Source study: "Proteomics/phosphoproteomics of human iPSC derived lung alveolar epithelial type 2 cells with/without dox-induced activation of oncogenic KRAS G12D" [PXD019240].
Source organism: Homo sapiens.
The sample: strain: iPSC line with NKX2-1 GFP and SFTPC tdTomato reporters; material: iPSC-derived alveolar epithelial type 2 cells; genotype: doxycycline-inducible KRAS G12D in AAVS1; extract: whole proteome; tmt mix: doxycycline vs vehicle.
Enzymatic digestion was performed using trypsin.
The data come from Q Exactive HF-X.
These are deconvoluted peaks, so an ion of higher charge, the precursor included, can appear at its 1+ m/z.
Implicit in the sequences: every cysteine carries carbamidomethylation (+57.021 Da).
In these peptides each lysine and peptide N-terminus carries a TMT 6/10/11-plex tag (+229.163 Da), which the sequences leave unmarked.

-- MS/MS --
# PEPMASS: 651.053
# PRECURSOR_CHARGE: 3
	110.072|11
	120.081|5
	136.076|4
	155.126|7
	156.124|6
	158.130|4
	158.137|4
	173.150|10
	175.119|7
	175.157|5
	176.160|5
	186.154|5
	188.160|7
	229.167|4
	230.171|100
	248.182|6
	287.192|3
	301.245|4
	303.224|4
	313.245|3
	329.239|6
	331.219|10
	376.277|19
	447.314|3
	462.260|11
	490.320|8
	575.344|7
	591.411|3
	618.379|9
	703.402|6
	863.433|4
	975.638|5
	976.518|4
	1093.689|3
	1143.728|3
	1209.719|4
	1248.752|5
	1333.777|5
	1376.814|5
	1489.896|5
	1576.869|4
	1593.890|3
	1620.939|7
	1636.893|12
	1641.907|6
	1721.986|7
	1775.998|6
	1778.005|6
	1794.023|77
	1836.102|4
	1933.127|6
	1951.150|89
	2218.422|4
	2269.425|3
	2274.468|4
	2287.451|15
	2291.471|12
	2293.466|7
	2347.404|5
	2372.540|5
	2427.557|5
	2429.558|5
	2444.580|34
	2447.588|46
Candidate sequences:
* TMLQCLKQNK | near certain
Bonds covered: 9 of 9
Protein: Golgi apparatus protein 1 (GLG1, Q92896)
Location: 899-908
Order not fixed by the main ion series: none
Ion assignments:
whole tag	230.171
a1+	303.224
b1+	331.219
y1+	376.277
b2+	462.260
y2+	490.320
b3+	575.344
y3+	618.379
b4+	703.402
b5+	863.433
y4+	975.638
b6+	976.518
y6+	1248.752
b7+	1333.777
y7+	1376.814
y8+	1489.896
y9+	1620.939
p+	1951.150